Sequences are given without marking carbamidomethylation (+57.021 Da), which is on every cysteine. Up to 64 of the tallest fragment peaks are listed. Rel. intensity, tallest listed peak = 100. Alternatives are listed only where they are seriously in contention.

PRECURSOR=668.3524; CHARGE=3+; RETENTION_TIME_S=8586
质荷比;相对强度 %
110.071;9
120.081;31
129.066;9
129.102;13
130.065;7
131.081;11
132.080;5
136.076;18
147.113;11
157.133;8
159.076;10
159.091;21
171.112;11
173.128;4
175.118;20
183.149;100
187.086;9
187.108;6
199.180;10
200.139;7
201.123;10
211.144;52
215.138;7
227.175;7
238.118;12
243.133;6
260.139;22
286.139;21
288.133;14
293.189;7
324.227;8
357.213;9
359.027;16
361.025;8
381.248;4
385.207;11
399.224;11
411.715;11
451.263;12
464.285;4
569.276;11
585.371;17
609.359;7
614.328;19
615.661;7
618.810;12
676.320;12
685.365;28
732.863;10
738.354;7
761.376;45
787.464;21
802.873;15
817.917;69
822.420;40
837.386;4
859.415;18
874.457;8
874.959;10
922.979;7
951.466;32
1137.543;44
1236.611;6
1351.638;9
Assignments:
110.07 Imm-H
131.08 a2
136.08 Imm-Y
159.08 b2
159.09 Imm-W
171.11 internal LG
175.12 y1
183.15 internal PI-CO
199.18 internal IL-CO
211.14 internal PI
227.18 internal IL
238.12 b3-H2O
286.14 internal GLD
324.23 internal PIL
381.25 internal PILG
385.21 internal GLDV
399.22 internal LGLD
411.72 y6++
451.26 y3
464.29 b5-H2O
569.28 y8++
609.36 internal PILGLD
614.33 y4
615.66 y15+++
618.81 y9++
676.32 y10++
685.37 y5
732.86 y11++
761.38 y12++
817.92 y13++
822.42 y6
874.46 y14++
874.96 y14++ isotope
922.98 y15++
951.47 y7
1137.54 y8
1236.61 y9
1351.64 y10
Best match: GTPILGLDVWEHAYYLR
Confidence in the match: 0.99
Elemental formula: C95H139N23O25 | Theoretical neutral mass: 2002.0312 Da | Precursor mass error: +2.1 ppm | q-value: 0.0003 | Order not shown by the fragments: G1-T2, Y15-L16

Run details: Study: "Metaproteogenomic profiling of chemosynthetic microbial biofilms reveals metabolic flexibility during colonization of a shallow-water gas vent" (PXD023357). Sample conditions: organism: microbial mat metagenome (Epsilon- and Gammaproteobacteria); material: filamentous microbial biofilm; setting: shallow-water marine gas vent, about 3 m depth; extract: total protein, Laemmli buffer and urea, in-gel trypsin digest; method: label-free nanoLC-MS/MS, C18, Q Exactive HF, data-dependent acquisition. Proteolysis was carried out with trypsin.